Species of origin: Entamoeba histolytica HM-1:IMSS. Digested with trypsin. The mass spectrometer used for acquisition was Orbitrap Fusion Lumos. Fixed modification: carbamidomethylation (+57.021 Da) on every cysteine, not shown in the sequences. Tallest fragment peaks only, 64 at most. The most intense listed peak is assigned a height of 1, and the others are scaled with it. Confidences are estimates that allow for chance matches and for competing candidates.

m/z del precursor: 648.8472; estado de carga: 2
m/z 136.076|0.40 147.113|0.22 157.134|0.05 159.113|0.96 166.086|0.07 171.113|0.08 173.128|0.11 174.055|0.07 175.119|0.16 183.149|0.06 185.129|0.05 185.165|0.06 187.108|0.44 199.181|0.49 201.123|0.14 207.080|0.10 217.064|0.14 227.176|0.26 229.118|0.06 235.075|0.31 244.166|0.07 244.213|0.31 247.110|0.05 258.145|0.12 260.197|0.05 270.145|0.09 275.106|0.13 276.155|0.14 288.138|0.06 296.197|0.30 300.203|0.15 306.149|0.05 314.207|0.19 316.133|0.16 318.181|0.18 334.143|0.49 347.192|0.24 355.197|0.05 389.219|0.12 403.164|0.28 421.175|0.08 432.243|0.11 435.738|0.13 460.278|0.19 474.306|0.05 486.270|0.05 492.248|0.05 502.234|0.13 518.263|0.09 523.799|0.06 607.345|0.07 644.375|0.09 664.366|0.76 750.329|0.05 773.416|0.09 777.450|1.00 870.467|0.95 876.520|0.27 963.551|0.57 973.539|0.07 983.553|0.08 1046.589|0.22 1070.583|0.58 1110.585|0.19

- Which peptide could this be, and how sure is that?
  SVM[Oxidation]SVIGFLAEK [0.99]

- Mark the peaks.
  777.450 (y7), 159.113 (a2), 664.366 (y6), 963.551 (y9), 334.143 (b3), 187.108 (b2), 235.075 (internal-M[Oxidation]S), 403.164 (b4-H2O), 876.520 (y8), 347.192 (y3), 1046.589 (y10-CH4SO), 147.113 (y1), 460.278 (y4), 1110.585 (y10), 318.181 (internal-IGF), 316.133 (b3-H2O), 217.064 (internal-M[Oxidation]S-H2O), 276.155 (y2), 502.234 (b5-H2O), 389.219 (internal-GFLA), 258.145 (y2-H2O), 207.080 (internal-M[Oxidation]S-CO), 270.145 (b3-CH4SO), 773.416 (b8-CH4SO), 421.175 (b4), 171.113 (internal-IG), 607.345 (y5), 306.149 (a3), 185.129 (internal-LA), 157.134 (internal-LA-CO), 247.110 (internal-VM[Oxidation])

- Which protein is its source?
  Rho guanine nucleotide exchange factor, putative (EHI_038870, C4LZQ9), residues 50 to 61.

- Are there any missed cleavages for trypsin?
  Zero.

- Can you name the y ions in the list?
  y1, y2, y3, y4, y5, y6, y7, y8, y9 and y10.

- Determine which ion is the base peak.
  The signal at m/z 777.450 corresponds to y7, namely the last 7 residues (IGFLAEK), charge 1+.